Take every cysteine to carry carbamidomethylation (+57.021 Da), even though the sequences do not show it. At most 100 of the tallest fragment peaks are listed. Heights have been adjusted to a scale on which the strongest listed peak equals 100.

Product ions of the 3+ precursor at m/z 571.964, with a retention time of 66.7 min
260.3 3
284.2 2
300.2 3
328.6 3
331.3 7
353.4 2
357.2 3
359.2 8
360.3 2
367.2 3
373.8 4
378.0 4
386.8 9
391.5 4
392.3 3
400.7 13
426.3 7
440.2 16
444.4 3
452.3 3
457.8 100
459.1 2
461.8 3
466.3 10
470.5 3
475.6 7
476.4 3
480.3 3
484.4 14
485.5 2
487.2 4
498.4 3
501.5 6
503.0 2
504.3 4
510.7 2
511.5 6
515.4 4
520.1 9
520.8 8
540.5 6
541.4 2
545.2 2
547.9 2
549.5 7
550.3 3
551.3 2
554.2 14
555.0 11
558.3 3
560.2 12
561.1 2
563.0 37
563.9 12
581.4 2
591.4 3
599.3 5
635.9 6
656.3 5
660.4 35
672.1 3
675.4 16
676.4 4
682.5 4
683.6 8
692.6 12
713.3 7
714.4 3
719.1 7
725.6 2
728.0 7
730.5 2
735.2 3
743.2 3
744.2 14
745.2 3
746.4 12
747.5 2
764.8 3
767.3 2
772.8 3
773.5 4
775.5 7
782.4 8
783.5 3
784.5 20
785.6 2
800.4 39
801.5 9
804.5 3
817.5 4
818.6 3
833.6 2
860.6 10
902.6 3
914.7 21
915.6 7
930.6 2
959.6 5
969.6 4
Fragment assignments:
m/z 260.3: y2
m/z 331.3: y3
m/z 444.4: y4
m/z 515.4: y5
m/z 675.4: y6
m/z 746.4: y7
m/z 817.5: y8
m/z 914.7: y9
m/z 457.8: y9^2
m/z 452.3: b4
m/z 599.3: b5
m/z 656.3: b6
m/z 713.3: b7
m/z 800.4: b8
m/z 400.7: b8^2
m/z 520.1: b11^2
m/z 692.6: b14^2
m/z 784.5: b16^2
m/z 440.2: b9-H2O^2
m/z 676.4: y6 M+1
m/z 714.4: b7 M+1
m/z 747.5: y7 M+1
m/z 801.5: b8 M+1
m/z 818.6: y8 M+1
m/z 915.6: y9 M+1
Peptide call: HVNTFGGSPAACALALK (prob. 0.99)
Modified residues: only the fixed ones
Formula: C75H120N22O22S
Calculated monoisotopic mass: 1712.8668 Da
Species: Bacillus subtilis
Residues the ladder does not order: H1-T4

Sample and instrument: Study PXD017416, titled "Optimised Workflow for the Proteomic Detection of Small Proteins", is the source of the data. The sample was obtained from Bacillus subtilis subsp. subtilis str. 168. Cells sonicated; optional small-protein enrichment on 8.5 nm pore styrene-divinylbenzene resin; TCEP/iodoacetamide; digestion with trypsin, Lys-C or Arg-C (RapiGest in main experiment); C18 tips; nanoLC C18 20 cm; top20 CID on Orbitrap Elite or top10 HCD on Q Exactive. Proteins were digested with trypsin. Spectra were acquired by CID fragmentation. Fragments were measured at unit resolution, so match them within 0.5 m/z.